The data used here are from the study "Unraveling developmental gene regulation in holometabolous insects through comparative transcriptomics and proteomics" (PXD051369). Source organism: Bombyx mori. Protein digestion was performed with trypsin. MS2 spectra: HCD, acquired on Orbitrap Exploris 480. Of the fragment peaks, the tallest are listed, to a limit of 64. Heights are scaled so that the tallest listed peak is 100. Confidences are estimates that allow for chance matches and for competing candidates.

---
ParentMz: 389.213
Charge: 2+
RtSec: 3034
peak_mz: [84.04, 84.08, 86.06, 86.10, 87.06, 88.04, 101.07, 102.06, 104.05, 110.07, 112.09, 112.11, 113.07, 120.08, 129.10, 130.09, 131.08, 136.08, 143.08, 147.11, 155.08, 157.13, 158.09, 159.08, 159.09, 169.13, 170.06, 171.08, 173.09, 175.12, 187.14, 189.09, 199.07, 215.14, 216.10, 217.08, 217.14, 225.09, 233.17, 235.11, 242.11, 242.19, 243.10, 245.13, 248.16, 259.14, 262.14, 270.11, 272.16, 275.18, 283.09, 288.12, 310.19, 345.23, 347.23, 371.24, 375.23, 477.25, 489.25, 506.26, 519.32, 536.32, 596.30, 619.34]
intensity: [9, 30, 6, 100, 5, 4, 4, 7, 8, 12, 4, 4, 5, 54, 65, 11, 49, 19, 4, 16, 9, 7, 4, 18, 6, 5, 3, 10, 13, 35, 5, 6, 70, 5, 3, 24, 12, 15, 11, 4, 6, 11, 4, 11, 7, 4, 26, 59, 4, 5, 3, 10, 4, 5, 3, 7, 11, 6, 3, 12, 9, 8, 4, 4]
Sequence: SAIMLKD (0.90)
Molecular formula: C33H60N8O11S
Explained intensity: 30%
Bond coverage: 4 of 6
Source protein: S-methyl-5'-thioadenosine phosphorylase (733102, Q1HQ82)
Location: 273-279
Organism: Bombyx mori
Explained peaks:
84.08,imm K-17
86.10,imm L/I
88.04,imm D
104.05,imm M
131.08,a2
159.08,b2
262.14,y2
272.16,b3
375.23,y3
489.25,y4-17
506.26,y4
619.34,y5